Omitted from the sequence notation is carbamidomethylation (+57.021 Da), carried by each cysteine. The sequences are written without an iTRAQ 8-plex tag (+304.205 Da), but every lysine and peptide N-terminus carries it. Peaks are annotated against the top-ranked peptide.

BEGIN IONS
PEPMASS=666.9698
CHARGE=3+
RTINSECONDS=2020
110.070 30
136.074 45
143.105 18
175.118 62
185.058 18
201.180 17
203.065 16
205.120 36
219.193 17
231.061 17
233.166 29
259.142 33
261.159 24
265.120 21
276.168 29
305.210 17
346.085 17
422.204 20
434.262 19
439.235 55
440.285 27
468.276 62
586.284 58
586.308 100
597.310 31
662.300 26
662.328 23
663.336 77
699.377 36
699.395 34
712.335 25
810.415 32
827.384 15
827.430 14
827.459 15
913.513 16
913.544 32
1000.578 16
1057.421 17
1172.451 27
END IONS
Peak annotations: 175.118 is y1, 276.168 is y2, 439.235 is y3, 586.308 is y4, 699.377 is y5, 827.430 is y6, 468.276 is b1, 597.310 is b2, 712.335 is b3, 827.384 is b4, 1057.421 is b6, 1172.451 is b7, 259.142 is y2-NH3, 422.204 is y3-NH3, 810.415 is y6-NH3, 440.285 is a1, 203.065 is internal-DD-CO, 231.061 is internal-DD, 233.166 is internal-LF-CO, 261.159 is internal-LF, 265.120 is internal-YT, 346.085 is internal-DDD, 136.074 is immonium Y, 305.210 is intact tag
Likeliest peptide: YEDDDDDQLFYTR
Confidence: 99%
Competing matches: n/a
Chemical formula: C80[13C]7H123N20[15N]O33
Monoisotopic mass: 1997.8797 Da
Intensity explained: 63%
Bonds covered: 11 of 12
Protein: procollagen-lysine 5-dioxygenase (PLOD3, A0ABI7W8X2)
Position in protein: 249-261
Organism: Felis catus
Precursor neutral mass: 1997.888 Da
Residues the ladder does not order: none

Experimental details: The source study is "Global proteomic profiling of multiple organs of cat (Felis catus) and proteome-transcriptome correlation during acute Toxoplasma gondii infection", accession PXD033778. The material is from Felis catus. The sample: time: 7 days post-infection. Proteins were digested with trypsin. The mass spectrometer was TripleTOF 5600.